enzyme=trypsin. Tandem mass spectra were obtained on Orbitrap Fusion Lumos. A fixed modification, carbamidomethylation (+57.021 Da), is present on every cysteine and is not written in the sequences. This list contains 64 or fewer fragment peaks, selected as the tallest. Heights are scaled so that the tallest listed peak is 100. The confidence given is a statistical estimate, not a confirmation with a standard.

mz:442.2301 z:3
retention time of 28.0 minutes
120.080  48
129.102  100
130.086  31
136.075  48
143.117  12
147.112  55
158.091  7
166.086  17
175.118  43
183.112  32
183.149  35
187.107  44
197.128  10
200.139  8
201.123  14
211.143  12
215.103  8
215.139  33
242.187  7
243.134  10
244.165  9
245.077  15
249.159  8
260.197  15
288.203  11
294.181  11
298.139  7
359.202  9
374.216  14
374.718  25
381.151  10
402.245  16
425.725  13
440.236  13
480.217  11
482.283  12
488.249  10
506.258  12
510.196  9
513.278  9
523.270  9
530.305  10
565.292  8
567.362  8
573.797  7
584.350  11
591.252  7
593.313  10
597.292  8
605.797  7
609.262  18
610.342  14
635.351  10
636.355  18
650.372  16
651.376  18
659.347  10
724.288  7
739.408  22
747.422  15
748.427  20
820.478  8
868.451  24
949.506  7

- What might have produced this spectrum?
  1. LEDVEGDHAVIK (confidence 0.99)

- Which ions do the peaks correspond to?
  y1-H2O at 129.102, y1-NH3 at 130.086, y1 at 147.112, a2 at 215.139, y2-H2O at 242.187, b2 at 243.134, y2 at 260.197, internal-GDHA at 381.151, y8-H2O++ at 425.725, y5 at 567.362, y11-H2O++ at 597.292, y7 at 739.408, y8 at 868.451, y9-H2O at 949.506

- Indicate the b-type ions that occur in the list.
  b2.